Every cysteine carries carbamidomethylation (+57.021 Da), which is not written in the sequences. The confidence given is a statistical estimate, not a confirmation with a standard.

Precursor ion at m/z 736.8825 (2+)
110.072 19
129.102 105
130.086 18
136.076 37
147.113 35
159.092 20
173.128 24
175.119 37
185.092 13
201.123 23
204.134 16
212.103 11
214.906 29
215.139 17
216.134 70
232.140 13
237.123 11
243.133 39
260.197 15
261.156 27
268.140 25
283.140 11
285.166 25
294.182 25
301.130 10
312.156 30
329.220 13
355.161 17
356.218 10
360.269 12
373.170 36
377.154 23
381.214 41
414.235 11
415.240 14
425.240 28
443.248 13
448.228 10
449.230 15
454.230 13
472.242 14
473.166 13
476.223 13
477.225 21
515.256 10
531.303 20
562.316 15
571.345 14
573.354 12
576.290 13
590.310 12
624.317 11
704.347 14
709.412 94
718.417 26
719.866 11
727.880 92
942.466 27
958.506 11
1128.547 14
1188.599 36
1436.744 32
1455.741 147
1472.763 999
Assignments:
175.119	y_1
232.140	y_2
531.303	y_4
958.506	y_8
1188.599	y_10
285.166	b_2
515.256	b_4
942.466	b_8
1128.547	b_9
268.140	b_2-NH3
727.880	precursor-H2O 2+
1472.763	precursor
159.092	immonium W
Candidates: {"QRTEQGLEWIGR": "90%"}
PTMs: none
Molecular formula: C63H101N21O20
Calculated mass: 1471.7532 Da
Measured neutral mass: 1471.750 Da
Order not shown by the fragments: Q1-R2, T3-E4, Q5-E8

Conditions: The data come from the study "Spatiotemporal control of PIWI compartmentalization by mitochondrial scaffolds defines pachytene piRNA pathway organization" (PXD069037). The origin of the sample is Mus musculus. The sample: material: testis; genotype: wild type; time: adult; extract: immunoprecipitate. The proteins underwent trypsin digestion. MS used: Q Exactive. The peak lists were processed by MaxQuant, which moves fragments of known charge to their 1+ m/z.